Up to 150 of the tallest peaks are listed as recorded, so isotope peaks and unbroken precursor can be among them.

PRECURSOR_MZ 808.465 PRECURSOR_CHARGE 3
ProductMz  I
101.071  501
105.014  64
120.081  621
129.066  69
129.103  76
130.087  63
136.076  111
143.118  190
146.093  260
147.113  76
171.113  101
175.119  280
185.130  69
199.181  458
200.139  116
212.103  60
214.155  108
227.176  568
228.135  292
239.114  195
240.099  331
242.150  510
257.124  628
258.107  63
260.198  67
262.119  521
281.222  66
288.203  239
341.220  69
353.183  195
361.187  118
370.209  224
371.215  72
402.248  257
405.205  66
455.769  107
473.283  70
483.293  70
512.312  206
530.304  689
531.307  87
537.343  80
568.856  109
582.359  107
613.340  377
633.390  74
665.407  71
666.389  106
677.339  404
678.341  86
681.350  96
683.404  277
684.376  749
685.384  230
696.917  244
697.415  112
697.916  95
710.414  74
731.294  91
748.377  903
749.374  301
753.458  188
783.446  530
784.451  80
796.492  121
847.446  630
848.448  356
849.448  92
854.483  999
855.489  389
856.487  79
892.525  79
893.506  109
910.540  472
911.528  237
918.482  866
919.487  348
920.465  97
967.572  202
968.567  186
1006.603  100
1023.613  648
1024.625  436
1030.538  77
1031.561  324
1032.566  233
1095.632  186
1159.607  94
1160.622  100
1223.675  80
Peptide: ILVQQTLNILQQLAVAM[Oxidation]GANIR (0.99)
Share of listed intensity explained: 77%
Bonds covered: 16 of 21
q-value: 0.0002
Source protein: Cytoskeleton-associated protein 5 (Ckap5, A2AGT5)
Position in protein: 915-936
Organism: Mus musculus
Identified fragments: {"175.12": "y1", "288.20": "y2", "402.25": "y3", "473.28": "y4", "530.30": "y5", "677.34": "y6", "748.38": "y7", "847.45": "y8", "918.48": "y9", "1031.56": "y10", "227.18": "b2", "582.36": "b5", "683.40": "b6", "796.49": "b7", "910.54": "b8", "1023.61": "b9", "613.34": "y6-CH4SO", "684.38": "y7-CH4SO", "783.45": "y8-CH4SO", "854.48": "y9-CH4SO", "967.57": "y10-CH4SO", "1095.63": "y11-CH4SO", "665.41": "b6-H2O", "666.39": "b6-NH3", "892.53": "b8-H2O", "893.51": "b8-NH3", "1006.60": "b9-NH3", "199.18": "a2", "129.07": "int GA", "143.12": "int AV-CO", "171.11": "int AV", "185.13": "int LA", "200.14": "int VQ-CO", "214.16": "int LQ-CO", "228.14": "int VQ", "242.15": "int LQ", "257.12": "int QQ", "341.22": "int LVQ", "370.21": "int LQQ", "483.29": "int ILQQ", "101.07": "Q immonium", "371.22": "int LQQ 13C", "531.31": "y5 13C", "678.34": "y6 13C", "685.38": "y7-CH4SO 13C", "749.37": "y7 13C", "784.45": "y8-CH4SO 13C", "848.45": "y8 13C", "849.45": "y8 13C2", "855.49": "y9-CH4SO 13C", "856.49": "y9-CH4SO 13C2", "919.49": "y9 13C", "968.57": "y10-CH4SO 13C", "1024.63": "b9 13C", "1032.57": "y10 13C"}

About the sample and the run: Sample source (organism): Mus musculus. The study asks whether TET1 has catalytic activity-independent functions at bivalent genes in mouse embryonic stem cells by mapping its protein interactome. FLAG-tagged TET1 immunoprecipitates were compared with empty-vector immunoprecipitates by SILAC, in two label-swapped biological replicates. enzyme=trypsin. The peptide ions were fragmented by HCD; the mass spectrometer was LTQ Orbitrap Velos.